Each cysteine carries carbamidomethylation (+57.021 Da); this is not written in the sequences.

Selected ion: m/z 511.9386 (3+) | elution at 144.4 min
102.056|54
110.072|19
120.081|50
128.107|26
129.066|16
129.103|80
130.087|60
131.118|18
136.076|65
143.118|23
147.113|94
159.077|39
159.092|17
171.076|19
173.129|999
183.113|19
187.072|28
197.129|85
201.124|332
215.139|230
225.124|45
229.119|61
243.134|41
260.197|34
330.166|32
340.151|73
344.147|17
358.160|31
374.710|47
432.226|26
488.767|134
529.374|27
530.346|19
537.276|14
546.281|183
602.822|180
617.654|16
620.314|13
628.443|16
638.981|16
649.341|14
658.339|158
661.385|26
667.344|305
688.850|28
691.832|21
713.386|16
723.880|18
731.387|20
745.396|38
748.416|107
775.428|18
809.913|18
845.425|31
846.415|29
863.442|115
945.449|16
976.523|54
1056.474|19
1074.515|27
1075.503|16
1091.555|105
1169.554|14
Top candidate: SLEIDLDSMRNLK (99%)
Chemical formula: C64H112N18O23S
Calculated monoisotopic mass: 1532.7868 Da
Matched intensity: 84%
Cleavages seen: 11 of 12
Protein: Keratin, type I cytoskeletal 18 (KRT18, P05783)
Protein positions: 305-317
Measured neutral mass: 1532.794 Da
Peak annotations: imm. E (102.056); y1-H2O (129.103); y1-NH3 (130.087); y1 (147.113); a2 (173.129); b2-H2O (183.113); b2 (201.124); internal LE-CO (215.139); internal LE-H2O (225.124); internal ID (229.119); internal LE (243.134); y2 (260.197); b3 (330.166); internal EID-H2O (340.151); internal DLD (344.147); internal EID (358.160); y6²⁺ (374.710); y7²⁺ (432.226); y8²⁺ (488.767); y4 (530.346); y9-H2O²⁺ (537.276); y9²⁺ (546.281); y10²⁺ (602.822); y11-H2O²⁺ (658.339); y5 (661.385); y11²⁺ (667.344); y12²⁺ (723.880); y6-NH3 (731.387); y6 (748.416); y7-H2O (845.425); y7-NH3 (846.415); y7 (863.442); y8 (976.523); y9 (1091.555)

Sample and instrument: Sample: Homo sapiens. Conditions of this sample: material: colorectal tissue, microdissected cells (FFPE); clinical group: cancer. How were the ions fragmented? By HCD.